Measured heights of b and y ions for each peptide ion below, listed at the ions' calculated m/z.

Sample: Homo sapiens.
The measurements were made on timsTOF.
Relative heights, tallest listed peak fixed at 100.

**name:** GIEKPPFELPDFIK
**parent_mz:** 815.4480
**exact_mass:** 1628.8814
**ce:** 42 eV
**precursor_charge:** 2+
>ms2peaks
1370.6991/53 (b12)
1223.6306/42 (b11)
1202.6456/84 (y10)
1105.5928/73 (y9)
1011.5510/43 (b9)
898.4669/87 (b8)
861.4716/57 (y7)
732.4291/43 (y6)
619.3450/100 (y5)
525.3031/78 (b5)
522.2922/56 (y4)
428.2504/80 (b4)
407.2653/53 (y3)
300.1554/59 (b3)
260.1969/60 (y2)

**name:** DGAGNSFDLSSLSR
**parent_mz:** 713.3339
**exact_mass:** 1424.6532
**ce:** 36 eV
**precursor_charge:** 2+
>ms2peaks
1182.5750/45 (y11)
1164.5167/6 (b12)
1125.5535/60 (y10)
1011.5106/24 (y9)
964.4007/12 (b10)
924.4785/55 (y8)
777.4101/100 (y7)
764.2845/34 (b8)
662.3832/90 (y6)
649.2576/21 (b7)
549.2991/73 (y5)
502.1892/47 (b6)
462.2671/62 (y4)
415.1572/30 (b5)
301.1143/52 (b4)
262.1510/43 (y2)
244.0928/60 (b3)

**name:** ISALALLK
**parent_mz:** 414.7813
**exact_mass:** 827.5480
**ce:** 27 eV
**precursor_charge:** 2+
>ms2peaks
715.4713/100 (y7)
628.4392/51 (y6)
569.3657/51 (b6)
557.4021/39 (y5)
456.2816/96 (b5)
444.3181/79 (y4)
385.2445/41 (b4)
373.2809/62 (y3)
272.1605/91 (b3)

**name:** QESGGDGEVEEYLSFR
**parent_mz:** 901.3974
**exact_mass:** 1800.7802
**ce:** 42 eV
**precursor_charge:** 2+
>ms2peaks
1171.5630/55 (y9)
1042.5204/88 (y8)
943.4520/90 (y7)
760.2744/75 (b8)
685.3668/100 (y5)
522.3035/62 (y4)
409.2194/82 (y3)
345.1405/10 (b3)

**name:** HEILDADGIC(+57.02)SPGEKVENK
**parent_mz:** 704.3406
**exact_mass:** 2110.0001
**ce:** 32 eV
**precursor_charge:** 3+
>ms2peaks
1147.5413/75 (y10)
1124.5040/24 (b10)
987.5106/21 (y9)
982.9545/46 (b18 2+)
964.4734/56 (b9)
900.4785/65 (y8)
851.3893/100 (b8)
803.4258/77 (y7)
794.3679/73 (b7)
679.3409/38 (b6)
574.2742/64 (y10 2+)
494.2589/98 (y9 2+)
493.2769/52 (b4)
450.7429/66 (y8 2+)
380.1928/62 (b3)

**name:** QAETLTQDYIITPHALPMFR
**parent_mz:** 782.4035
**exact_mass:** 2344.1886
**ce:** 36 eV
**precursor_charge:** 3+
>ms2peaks
1458.7926/17 (y12)
1182.6453/39 (y10)
1069.5612/33 (y9)
1050.4739/90 (b9)
968.5135/27 (y8)
958.5085/38 (y16 2+)
901.9666/59 (y15 2+)
898.4649/35 (b16 2+)
887.4105/41 (b8)
871.4607/44 (y7)
851.4427/95 (y14 2+)
787.4134/77 (y13 2+)
772.3835/84 (b7)
734.4018/19 (y6)
729.9000/68 (y12 2+)
648.3683/93 (y11 2+)
644.3250/52 (b6)
591.8262/71 (y10 2+)
550.2806/59 (y4)
543.2773/70 (b5)
484.7604/53 (y8 2+)
453.2278/67 (y3)
436.2340/100 (y7 2+)
430.1932/56 (b4)

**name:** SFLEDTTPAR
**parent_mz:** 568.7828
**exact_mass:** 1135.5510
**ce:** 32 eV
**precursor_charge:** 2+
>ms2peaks
902.4578/80 (y8)
789.3737/74 (y7)
693.3090/31 (b6)
660.3311/100 (y6)
545.3042/44 (y5)
444.2565/35 (y4)
348.1918/92 (b3)
343.2088/22 (y3)
235.1077/33 (b2)

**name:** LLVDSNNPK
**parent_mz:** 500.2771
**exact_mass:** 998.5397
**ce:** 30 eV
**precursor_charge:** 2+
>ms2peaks
886.4629/35 (y8)
773.3788/100 (y7)
756.3887/19 (b7)
674.3104/67 (y6)
559.2834/35 (y5)
358.2085/30 (y3)
244.1656/98 (y2)

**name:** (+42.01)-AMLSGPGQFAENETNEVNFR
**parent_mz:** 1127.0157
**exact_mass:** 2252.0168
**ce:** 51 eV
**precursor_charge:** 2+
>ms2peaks
1469.6655/59 (y12)
1122.5175/98 (y9)
879.4319/77 (y7)
778.3842/91 (y6)
436.2303/93 (y3)
322.1874/100 (y2)

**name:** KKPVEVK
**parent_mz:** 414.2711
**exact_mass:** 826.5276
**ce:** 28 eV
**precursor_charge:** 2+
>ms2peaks
699.4399/74 (y6)
681.4294/44 (b6)
582.3610/90 (b5)
571.3450/100 (y5)
474.2922/24 (y4)
453.3184/39 (b4)

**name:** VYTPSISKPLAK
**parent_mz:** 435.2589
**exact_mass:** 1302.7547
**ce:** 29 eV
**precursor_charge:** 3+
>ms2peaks
940.5826/27 (y9)
843.5298/100 (y8)
756.4978/52 (y7)
643.4138/83 (y6)
521.3188/62 (y10 2+)
470.7949/88 (y9 2+)
428.2867/58 (y4)

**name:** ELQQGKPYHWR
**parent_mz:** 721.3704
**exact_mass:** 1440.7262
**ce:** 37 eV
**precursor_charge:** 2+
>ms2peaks
1071.5482/53 (y8)
944.4836/66 (b8)
943.4897/36 (y7)
886.4683/7 (y6)
758.3733/61 (y5)
684.3675/56 (b6)
371.1925/100 (b3)
361.1983/42 (y2)

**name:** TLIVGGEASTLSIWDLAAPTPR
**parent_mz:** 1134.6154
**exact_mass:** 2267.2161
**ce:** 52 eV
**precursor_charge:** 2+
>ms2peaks
1543.8003/9 (b15)
1527.8165/47 (y14)
1339.7368/22 (y12)
1226.6528/51 (y11)
1139.6207/43 (y10)
1129.6100/34 (b12)
1042.5779/36 (b11)
1026.5367/18 (y9)
929.4938/32 (b10)
840.4574/55 (y8)
828.4462/27 (b9)
741.4141/73 (b8)
670.3770/32 (b7)
612.3464/14 (y6)
541.3344/57 (b6)
541.3093/100 (y5)
484.3130/25 (b5)
470.2722/74 (y4)
427.2915/59 (b4)
373.2194/39 (y3)
328.2231/72 (b3)

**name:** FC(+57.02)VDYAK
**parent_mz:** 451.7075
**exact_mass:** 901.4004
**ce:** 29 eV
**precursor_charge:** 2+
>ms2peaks
755.3392/94 (y6)
595.3086/100 (y5)
522.2017/75 (b4)
496.2402/69 (y4)
407.1747/33 (b3)
381.2133/29 (y3)
308.1064/57 (b2)
218.1499/28 (y2)